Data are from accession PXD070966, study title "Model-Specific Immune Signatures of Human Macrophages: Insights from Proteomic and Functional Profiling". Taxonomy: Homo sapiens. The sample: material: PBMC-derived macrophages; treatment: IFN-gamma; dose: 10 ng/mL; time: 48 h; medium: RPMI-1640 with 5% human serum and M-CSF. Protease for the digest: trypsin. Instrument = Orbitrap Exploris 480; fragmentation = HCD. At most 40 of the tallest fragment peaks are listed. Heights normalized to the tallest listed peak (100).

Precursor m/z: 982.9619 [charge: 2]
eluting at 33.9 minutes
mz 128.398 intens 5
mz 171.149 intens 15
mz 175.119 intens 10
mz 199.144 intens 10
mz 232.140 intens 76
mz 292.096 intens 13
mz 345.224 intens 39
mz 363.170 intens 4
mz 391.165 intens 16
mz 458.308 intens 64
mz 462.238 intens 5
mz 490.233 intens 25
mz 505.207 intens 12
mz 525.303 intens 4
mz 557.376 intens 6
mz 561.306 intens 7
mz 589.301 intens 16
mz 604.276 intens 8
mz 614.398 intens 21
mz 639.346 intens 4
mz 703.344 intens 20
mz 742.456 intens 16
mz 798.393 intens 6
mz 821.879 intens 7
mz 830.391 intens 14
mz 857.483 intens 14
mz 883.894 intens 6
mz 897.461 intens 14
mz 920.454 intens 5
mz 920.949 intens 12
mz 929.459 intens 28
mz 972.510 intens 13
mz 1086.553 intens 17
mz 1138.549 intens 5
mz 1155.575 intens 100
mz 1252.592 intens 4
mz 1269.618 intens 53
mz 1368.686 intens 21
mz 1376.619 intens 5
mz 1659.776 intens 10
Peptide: VVSGM[Dioxidation]VNC[Carbamidomethyl]NDDQGVLLGR - 0.85
Modifications: dioxidation on M5 and carbamidomethylation on C8
Error: +0.0 ppm
Backbone bonds with an ion: 11 of 17
Neutral mass: 1963.909 Da
Residues whose order the peaks leave open: S3-C8
What each peak is: 232.140: y2, 458.308: y4, 345.224: y3, 614.398: y6, 1086.553: y10, 742.456: y7, 171.149: a2, 857.483: y8, 972.510: y9, 199.144: b2, 175.119: y1, 557.376: y5, 883.894: y16++